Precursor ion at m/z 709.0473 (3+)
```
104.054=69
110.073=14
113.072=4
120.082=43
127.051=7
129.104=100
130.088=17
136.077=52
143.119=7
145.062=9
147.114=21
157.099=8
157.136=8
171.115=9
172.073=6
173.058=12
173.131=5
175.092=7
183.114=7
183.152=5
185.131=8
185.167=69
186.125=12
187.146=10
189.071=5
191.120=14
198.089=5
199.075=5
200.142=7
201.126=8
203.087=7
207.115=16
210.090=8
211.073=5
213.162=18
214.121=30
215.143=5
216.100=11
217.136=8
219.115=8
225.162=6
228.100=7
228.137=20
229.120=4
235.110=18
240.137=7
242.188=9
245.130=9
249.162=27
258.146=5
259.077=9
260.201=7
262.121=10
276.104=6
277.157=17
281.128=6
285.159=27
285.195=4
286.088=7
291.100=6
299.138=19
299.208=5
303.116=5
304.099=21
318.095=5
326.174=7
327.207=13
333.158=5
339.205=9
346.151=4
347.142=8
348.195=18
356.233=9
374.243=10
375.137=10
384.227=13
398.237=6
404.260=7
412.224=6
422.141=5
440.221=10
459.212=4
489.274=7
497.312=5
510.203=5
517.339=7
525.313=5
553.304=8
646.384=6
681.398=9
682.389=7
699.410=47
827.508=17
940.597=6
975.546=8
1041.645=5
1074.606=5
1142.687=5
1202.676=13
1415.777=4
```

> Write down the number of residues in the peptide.
Residue count: 19.

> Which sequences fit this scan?
N[+0.9840]GMAYIAFNTTIKPLDNLK
ID confidence: secure, 98%

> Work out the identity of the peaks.
104.054 immonium M, 120.082 immonium F, 129.104 y1-H2O, 130.088 y1-NH3, 136.077 immonium Y, 145.062 a2, 147.114 y1, 173.058 b2, 242.188 y2-H2O, 260.201 y2, 276.104 a3, 286.088 b3-H2O, 304.099 b3, 326.174 int PLD, 333.158 int AFN, 347.142 a4, 348.195 int AYI, 356.233 y3-H2O, 374.243 y3, 375.137 b4, 440.221 int PLDN, 489.274 y4, 553.304 int PLDNL, 681.398 y6-H2O, 682.389 y6-NH3, 699.410 y6, 827.508 y7, 940.597 y8, 1041.645 y9, 1142.687 y10

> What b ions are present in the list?
b2, b3 and b4.